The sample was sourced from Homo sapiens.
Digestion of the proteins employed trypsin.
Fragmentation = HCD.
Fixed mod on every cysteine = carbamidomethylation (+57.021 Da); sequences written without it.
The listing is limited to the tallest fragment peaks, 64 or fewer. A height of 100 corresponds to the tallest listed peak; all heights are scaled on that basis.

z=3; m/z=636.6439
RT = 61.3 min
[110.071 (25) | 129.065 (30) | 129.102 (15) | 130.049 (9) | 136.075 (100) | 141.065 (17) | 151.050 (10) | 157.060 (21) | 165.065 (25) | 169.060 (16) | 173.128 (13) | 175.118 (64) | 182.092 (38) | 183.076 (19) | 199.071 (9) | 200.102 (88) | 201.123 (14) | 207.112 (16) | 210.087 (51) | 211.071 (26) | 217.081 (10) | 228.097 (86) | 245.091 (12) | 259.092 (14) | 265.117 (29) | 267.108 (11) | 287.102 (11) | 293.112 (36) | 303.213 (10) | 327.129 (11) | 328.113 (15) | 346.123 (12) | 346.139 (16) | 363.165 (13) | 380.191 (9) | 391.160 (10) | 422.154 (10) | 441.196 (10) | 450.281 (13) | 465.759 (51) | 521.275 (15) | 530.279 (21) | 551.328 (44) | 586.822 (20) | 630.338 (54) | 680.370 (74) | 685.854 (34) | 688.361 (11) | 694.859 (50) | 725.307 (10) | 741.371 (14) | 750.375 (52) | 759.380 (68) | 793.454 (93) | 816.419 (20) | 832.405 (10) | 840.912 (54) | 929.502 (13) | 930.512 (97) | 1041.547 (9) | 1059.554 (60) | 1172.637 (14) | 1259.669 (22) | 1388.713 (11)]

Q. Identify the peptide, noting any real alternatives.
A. [Acetyl]-NAYEESLEHLETFKR
Confidence: 99%
Runners-up: nothing close

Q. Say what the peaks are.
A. 136.08 Imm-Y | 930.51 y7 | 793.45 y6 | 200.10 a2 | 228.10 b2 | 680.37 y5 | 759.38 y12^2 | 175.12 y1 | 1059.55 y8 | 630.34 y10^2 | 840.91 y13^2 | 750.38 y12-H2O^2 | 465.76 y7^2 | 210.09 b2-H2O | 694.86 y11^2 | 551.33 y4 | 293.11 int. YE | 685.85 y11-H2O^2 | 129.07 a1 | 265.12 int. YE-CO | 211.07 b2-NH3 | 110.07 Imm-H | 1259.67 y10 | 530.28 y8^2 | 157.06 b1 | 586.82 y9^2 | 328.11 int. EES-H2O | 521.28 y8-H2O^2 | 259.09 int. EE | 1172.64 y9 | 201.12 int. SL | 173.13 int. SL-CO | 363.17 a3 | 450.28 y3 | 346.12 int. EES | 267.11 int. EH | 1388.71 y11 | 832.41 y13-NH3^2 | 391.16 b3 | 303.21 y2 | 422.15 int. YEE | 217.08 int. ES | 380.19 int. LEH | 1041.55 y8-H2O | 199.07 int. ES-H2O

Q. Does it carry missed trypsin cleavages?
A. Yes, 1; the enzyme did not cut after K14.

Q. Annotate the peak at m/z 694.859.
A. The ion y11^2 accounts for m/z 694.859: the last 11 residues (ESLEHLETFKR), charge 2+.

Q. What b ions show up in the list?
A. b1, b2 and b3.

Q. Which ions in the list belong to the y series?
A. y1, y2, y3, y4, y5, y6, y7, y8, y9, y10, y11, y12 and y13.